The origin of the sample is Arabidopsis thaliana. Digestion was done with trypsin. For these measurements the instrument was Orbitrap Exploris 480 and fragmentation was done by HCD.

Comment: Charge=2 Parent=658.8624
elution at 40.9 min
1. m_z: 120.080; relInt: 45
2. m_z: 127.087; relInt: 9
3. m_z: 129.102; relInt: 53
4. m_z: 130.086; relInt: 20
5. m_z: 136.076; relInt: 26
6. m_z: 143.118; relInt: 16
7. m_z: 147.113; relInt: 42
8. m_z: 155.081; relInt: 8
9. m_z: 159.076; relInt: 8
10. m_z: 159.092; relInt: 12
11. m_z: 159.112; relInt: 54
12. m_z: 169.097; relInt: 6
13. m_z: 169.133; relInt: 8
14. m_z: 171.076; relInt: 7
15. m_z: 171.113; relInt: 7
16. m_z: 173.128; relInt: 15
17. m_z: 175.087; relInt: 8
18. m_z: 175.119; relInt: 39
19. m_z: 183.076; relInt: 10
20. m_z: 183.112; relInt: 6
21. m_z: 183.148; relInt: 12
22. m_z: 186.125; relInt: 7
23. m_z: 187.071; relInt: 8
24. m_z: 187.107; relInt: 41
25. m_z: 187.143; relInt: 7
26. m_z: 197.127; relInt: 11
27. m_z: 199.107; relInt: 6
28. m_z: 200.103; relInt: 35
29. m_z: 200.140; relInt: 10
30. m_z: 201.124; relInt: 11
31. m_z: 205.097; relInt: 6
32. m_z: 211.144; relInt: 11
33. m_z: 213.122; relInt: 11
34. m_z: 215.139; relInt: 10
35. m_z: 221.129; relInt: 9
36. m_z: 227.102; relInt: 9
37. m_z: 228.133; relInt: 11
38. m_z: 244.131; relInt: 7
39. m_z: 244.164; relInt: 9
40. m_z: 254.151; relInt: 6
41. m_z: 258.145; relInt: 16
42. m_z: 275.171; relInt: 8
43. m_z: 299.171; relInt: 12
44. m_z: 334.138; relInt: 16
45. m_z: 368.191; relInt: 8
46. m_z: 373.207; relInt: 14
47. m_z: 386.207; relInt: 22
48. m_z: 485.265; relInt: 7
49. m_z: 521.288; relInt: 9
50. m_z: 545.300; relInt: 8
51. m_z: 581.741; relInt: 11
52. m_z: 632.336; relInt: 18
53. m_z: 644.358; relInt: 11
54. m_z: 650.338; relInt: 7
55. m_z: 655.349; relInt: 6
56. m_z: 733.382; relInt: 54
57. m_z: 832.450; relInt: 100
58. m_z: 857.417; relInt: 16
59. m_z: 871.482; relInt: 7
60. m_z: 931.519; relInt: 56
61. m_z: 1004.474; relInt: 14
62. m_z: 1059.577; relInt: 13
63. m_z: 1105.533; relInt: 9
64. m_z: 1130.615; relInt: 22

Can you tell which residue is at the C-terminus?
Arginine [R].

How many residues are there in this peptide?
The peptide has 11 residues.

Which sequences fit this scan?
1) EKQSLVSELQR - very likely

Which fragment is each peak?
931.519 y8 | 175.119 y1 | 386.207 b3 | 632.336 y5 | 258.145 b2 | 1059.577 y9 | 521.288 y9-H2O²⁺ | 545.300 y4 | 368.191 b3-H2O

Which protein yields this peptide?
Homeobox-leucine zipper protein ATHB-12 (ATHB-12, Q9M276), residues 111 to 121.

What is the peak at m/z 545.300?
The signal at m/z 545.300 is annotated y4: the last 4 residues (ELQR), charge 1+.

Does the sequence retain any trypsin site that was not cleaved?
1 skipped, after K2.

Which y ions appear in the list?
y1, y4, y5, y8 and y9.